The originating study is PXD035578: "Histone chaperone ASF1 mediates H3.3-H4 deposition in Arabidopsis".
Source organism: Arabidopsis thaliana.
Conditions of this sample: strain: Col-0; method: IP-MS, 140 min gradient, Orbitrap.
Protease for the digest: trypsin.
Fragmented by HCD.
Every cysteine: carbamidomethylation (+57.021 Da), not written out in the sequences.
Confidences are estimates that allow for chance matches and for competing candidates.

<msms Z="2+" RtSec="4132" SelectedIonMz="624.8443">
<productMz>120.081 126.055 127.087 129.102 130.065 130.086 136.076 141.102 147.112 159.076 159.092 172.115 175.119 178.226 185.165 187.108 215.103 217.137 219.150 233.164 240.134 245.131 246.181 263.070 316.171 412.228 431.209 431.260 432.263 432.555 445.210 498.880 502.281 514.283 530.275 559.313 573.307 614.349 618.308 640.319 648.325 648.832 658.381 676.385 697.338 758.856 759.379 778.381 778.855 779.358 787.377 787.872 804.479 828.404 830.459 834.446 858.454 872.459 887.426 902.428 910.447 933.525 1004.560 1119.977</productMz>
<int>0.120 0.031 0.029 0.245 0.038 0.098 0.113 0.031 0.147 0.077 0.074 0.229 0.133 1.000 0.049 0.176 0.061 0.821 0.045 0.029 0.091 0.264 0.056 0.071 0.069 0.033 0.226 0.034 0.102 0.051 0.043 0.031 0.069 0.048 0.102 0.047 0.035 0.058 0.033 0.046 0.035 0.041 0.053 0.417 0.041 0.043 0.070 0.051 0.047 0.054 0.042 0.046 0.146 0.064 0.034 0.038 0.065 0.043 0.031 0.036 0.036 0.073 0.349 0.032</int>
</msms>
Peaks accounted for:
y1 +K	147.112
y2 +V	246.181
y3 +W	432.263
y5 +PF	676.385
y6 +K	804.479
y7 +E	933.525
y8 +A	1004.560
y9²⁺ +I	559.313
b2 +MI	245.131
b3 +A	316.171
b4 +E	445.210
b5 +K	573.307
y1-H2O	129.102
y1-NH3	130.086
a2	217.137
PFW internal	431.209
PFWV internal	530.275
imm(F)	120.081
imm(W)	159.092
Top candidate: MIAEKPFWVK
Chance of being right: 0.99
Calculated mass: 1247.6737 Da | Intensity explained: 49% | Backbone bonds with an ion: 8 of 9 | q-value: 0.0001 | Observed mass: 1247.674 Da | Order taken from the database: P6-F7